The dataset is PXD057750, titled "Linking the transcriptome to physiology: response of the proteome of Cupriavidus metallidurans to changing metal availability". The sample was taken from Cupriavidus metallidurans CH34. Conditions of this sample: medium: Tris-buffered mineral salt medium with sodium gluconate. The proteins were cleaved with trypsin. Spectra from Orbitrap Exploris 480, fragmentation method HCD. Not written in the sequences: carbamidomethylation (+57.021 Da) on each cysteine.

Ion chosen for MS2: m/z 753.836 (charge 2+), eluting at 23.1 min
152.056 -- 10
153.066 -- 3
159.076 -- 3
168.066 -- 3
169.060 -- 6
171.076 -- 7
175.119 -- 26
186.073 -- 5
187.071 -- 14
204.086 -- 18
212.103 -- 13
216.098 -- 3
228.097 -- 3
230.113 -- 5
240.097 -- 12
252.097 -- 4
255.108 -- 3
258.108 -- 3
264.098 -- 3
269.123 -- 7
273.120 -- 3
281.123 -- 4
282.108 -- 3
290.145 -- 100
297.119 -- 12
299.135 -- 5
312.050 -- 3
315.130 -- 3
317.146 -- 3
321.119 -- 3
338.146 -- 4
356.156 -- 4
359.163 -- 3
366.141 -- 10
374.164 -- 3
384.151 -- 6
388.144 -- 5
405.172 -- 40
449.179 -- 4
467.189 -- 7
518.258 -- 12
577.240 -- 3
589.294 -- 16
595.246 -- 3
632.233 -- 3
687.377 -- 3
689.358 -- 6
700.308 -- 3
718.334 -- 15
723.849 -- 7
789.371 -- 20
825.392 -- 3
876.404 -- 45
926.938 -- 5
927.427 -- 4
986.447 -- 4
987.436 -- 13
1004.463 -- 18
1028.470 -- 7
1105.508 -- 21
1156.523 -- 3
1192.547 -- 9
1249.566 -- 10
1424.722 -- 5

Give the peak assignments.
159.076 is a(2); 169.060 is b(2)-18; 175.119 is y(1); 187.071 is b(2); 216.098 is int. QS; 230.113 is a(3); 240.097 is b(3)-18; 258.108 is b(3); 273.120 is y(2)-17; 290.145 is y(2); 297.119 is b(4)-18; 299.135 is int. STQ-18; 315.130 is b(4); 317.146 is int. STQ; 374.164 is int. GSTQ; 384.151 is b(5)-18; 388.144 is y(3)-17; 405.172 is y(3); 518.258 is y(4); 589.294 is y(5); 718.334 is y(6); 789.371 is y(7); 876.404 is y(8); 986.447 is y(9)-18; 987.436 is y(9)-17; 1004.463 is y(9); 1105.508 is y(10); 1192.547 is y(11); 1249.566 is y(12)

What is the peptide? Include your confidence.
EGAGSTQSAEAIN(deam)DR (prob. 0.99)

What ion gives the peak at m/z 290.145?
Peak at m/z 290.145, assigned y(2): the last 2 residues (DR), charge 1+.

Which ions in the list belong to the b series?
b2, b3 and b4.

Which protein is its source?
Cytochrome c family protein (Rmet_3473, Q1LHN1), residues 49 to 63.

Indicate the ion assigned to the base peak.
The ion y(2) gives the peak at m/z 290.145; it corresponds to the last 2 residues (DR), charge 1+.